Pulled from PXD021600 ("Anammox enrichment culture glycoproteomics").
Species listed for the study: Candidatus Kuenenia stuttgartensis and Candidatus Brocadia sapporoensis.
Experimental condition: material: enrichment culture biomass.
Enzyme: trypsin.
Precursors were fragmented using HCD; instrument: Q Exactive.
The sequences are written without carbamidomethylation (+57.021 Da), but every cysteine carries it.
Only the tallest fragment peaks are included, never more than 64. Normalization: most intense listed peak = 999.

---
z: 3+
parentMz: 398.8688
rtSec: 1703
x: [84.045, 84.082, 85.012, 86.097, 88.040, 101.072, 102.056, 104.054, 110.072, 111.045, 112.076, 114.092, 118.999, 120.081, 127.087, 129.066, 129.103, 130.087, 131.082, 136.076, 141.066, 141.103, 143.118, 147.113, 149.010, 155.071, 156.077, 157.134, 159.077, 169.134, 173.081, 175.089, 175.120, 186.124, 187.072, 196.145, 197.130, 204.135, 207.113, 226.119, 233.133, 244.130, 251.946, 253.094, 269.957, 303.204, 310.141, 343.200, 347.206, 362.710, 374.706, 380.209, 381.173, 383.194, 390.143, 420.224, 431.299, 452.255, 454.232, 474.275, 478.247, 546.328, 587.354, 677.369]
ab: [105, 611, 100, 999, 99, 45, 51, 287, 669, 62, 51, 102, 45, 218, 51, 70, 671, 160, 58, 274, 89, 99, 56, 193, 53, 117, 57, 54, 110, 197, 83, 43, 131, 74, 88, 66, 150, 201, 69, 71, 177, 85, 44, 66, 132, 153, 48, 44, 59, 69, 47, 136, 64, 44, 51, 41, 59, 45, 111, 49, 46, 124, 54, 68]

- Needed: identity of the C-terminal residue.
  Lysine, K.

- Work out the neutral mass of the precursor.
  1193.585 Da, which is the difference m/z − 1.00728 multiplied by 3.

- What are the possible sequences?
  M(+15.99)IADAMDKVGK
Probability correct: 98%

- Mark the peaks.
  147.11 is y1, 204.14 is y2, 303.20 is y3, 431.30 is y4, 546.33 is y5, 677.37 is y6, 374.71 is y7^2, 129.10 is y1-18, 130.09 is y1-17, 186.12 is y2-18, 197.13 is b2-64, 383.19 is b4-64, 454.23 is b5-64, 233.13 is a2, 343.20 is int DKV, 84.08 is imm K-17, 86.10 is imm L/I, 88.04 is imm D, 104.05 is imm M

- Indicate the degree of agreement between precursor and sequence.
  We calculate m/z 398.8668, so the error is +5.1 ppm.

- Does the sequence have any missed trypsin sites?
  1 missed, following K8.

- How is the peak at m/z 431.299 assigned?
  That peak, m/z 431.299, is y4: the last 4 residues (KVGK), charge 1+.

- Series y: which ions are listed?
  y1, y2, y3, y4, y5, y6 and y7.